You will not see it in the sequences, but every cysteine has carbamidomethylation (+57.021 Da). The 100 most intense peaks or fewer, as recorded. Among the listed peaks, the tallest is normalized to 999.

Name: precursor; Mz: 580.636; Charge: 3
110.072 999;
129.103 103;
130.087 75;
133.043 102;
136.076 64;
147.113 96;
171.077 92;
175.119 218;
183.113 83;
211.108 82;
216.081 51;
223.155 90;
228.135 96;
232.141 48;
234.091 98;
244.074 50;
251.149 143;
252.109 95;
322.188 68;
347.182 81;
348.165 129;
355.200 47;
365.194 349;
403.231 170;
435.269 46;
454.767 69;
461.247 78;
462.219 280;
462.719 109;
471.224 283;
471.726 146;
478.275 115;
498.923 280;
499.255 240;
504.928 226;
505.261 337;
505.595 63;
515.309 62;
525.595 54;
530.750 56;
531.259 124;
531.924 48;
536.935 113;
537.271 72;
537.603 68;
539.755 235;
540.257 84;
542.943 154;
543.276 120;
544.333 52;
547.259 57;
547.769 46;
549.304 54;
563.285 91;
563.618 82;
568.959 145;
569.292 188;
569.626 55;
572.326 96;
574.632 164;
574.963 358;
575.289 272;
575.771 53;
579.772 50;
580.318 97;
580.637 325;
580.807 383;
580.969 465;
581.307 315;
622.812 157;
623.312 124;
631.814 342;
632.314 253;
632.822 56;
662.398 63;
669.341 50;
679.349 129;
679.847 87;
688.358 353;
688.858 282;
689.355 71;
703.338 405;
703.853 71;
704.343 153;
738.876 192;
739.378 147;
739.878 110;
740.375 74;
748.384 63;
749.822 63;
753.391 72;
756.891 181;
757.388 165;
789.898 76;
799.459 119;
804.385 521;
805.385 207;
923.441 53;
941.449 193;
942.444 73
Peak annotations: 175.119: y1+ +R, 403.231: y3+ +VE, 703.338: y6+ +GQD, 804.385: y7+ +T, 941.449: y8+ +H, 471.224: y8++, 539.755: y9++ +H, 631.814: y11++ +LA, 688.358: y12++ +L, 756.891: y13++ +H, 504.928: y13+++, 542.943: y14+++ +N, 228.135: b2+ +LN, 365.194: b3+ +H, 478.275: b4+ +L, 662.398: b6+ +LA, 799.459: b7+ +H, 669.341: b12++, 923.441: y8-H2O+, 462.219: y8-H2O++, 530.750: y9-H2O++, 622.812: y11-H2O++, 679.349: y12-H2O++, 211.108: b2-NH3+, 347.182: b3-H2O+, 348.165: b3-NH3+, 461.247: b4-NH3+, 574.632: precursor-H2O+++, 574.963: precursor-NH3+++, 580.637: precursor+++, 223.155: internal HL-CO, 251.149: internal HL, 252.109: internal NH, 322.188: internal LAH, 435.269: internal HLLA, 110.072: H immonium, 462.719: y8-H2O++ M+1, 471.726: y8++ M+1, 505.261: y13+++ M+1, 505.595: y13+++ M+2, 540.257: y9++ M+1, 543.276: y14+++ M+1, 580.969: precursor+++ M+1, 581.307: precursor+++ M+2, 623.312: y11-H2O++ M+1, 632.314: y11++ M+1, 679.847: y12-H2O++ M+1, 688.858: y12++ M+1, 689.355: y12++ M+2, 704.343: y6+ M+1, 757.388: y13++ M+1, 805.385: y7+ M+1, 942.444: y8+ M+1
Match: LNHLLAHHTGQDVER (0.99)
Calculated monoisotopic mass: 1738.8863 Da | Explained intensity: 69% | Source protein: ATP-dependent Clp protease proteolytic subunit (clpP, Q2SWQ6) | Neutral mass: 1738.886 Da | Stretches of unproven order: L5-A6, G10-D12, V13-E14

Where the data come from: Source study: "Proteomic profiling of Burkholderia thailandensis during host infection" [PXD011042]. The study's record names Homo sapiens and Burkholderia thailandensis. Conditions of this sample: extract: total lysate (input); fraction: gel band 10. The digestion used trypsin. Spectra were acquired on Q Exactive.